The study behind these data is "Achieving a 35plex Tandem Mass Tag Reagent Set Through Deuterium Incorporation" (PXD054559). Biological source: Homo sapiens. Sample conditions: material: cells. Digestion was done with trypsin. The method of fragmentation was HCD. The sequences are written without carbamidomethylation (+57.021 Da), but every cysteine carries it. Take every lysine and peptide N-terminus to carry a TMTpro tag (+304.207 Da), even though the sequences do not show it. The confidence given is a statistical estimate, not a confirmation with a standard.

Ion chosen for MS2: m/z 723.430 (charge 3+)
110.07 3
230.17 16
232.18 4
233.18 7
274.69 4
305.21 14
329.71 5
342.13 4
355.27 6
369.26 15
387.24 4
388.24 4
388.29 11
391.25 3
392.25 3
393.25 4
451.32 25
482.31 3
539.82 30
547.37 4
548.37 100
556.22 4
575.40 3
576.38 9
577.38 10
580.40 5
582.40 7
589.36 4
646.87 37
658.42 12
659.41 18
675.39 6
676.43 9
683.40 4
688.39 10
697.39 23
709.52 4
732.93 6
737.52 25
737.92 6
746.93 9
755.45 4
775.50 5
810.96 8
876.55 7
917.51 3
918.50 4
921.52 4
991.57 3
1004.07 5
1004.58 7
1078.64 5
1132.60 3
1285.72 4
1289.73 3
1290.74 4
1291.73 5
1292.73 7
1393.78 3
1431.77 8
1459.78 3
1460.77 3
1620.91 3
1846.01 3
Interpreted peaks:
- 451.32: y_1+ +K
- 548.37: y_2+ +P
- 274.69: y_2++
- 676.43: y_3+ +Q
- 775.50: y_4+ +V
- 876.55: y_5+ +T
- 991.57: y_6+ +D
- 1431.77: y_10+
- 737.52: b_1+ +K
- 369.26: b_1++
- 482.31: b_3++ +PE
- 1078.64: b_4+ +D
- 539.82: b_4++
- 589.36: b_5++ +V
- 1292.73: b_6+ +D
- 646.87: b_6++
- 1393.78: b_7+ +T
- 697.39: b_7++
- 746.93: b_8++ +V
- 1620.91: b_9+ +Q
- 810.96: b_9++
- 658.42: y_3-H2O+
- 659.41: y_3-NH3+
- 688.39: b_7-H2O++
- 737.92: b_8-H2O++
- 709.52: a_1+
- 342.13: int(PED)
- 556.22: int(PEDVD)
- 305.21: cleaved tag
Candidate sequences:
- KPEDVDTVQPK (99%)
PTMs: only the fixed ones | Theoretical neutral mass: 2167.2670 Da | From protein: Zinc finger and BTB domain-containing protein 40 (ZBTB40, Q9NUA8) | Protein's organism: Homo sapiens | Precursor neutral mass: 2167.268 Da